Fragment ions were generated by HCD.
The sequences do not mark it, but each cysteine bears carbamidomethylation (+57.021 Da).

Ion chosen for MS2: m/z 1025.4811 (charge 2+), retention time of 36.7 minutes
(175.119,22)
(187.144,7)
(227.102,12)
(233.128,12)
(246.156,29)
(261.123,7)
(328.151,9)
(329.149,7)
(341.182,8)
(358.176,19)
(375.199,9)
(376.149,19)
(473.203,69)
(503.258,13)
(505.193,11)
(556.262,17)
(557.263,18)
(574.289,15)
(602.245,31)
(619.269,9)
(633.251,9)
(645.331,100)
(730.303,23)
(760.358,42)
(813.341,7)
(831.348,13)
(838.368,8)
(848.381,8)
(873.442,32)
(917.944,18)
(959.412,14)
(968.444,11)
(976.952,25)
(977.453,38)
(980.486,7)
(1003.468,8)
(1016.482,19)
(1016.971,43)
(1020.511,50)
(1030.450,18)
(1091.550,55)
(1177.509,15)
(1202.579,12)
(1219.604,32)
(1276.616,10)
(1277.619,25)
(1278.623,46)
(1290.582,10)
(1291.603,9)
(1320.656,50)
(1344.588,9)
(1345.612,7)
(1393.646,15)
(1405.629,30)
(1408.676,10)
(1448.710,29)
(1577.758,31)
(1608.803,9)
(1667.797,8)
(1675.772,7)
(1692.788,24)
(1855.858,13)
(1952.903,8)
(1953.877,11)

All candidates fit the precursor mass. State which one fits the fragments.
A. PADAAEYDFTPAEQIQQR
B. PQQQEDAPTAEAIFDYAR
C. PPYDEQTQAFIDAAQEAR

C

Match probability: 99%
Assignments:
175.119,y1
233.128,int(PY-CO)
246.156,y2
261.123,int(PY)
358.176,b3
375.199,y3
376.149,int(PYD)
473.203,b4
503.258,y4
505.193,int(PYDE)
557.263,y5-NH3
574.289,y5
602.245,b5
633.251,int(PYDEQ)
645.331,y6
730.303,b6
760.358,y7
813.341,b7-H2O
831.348,b7
873.442,y8
959.412,b8
968.444,y17-NH3++
976.952,y17++
977.453,y17++ isotope
1016.482,prec-H2O++
1016.971,prec-NH3++
1020.511,y9
1030.450,b9
1091.550,y10
1177.509,b10
1202.579,y11-NH3
1219.604,y11
1320.656,y12
1405.629,b12
1448.710,y13
1577.758,y14
1675.772,b15
1692.788,y15
1855.858,y16
1952.903,y17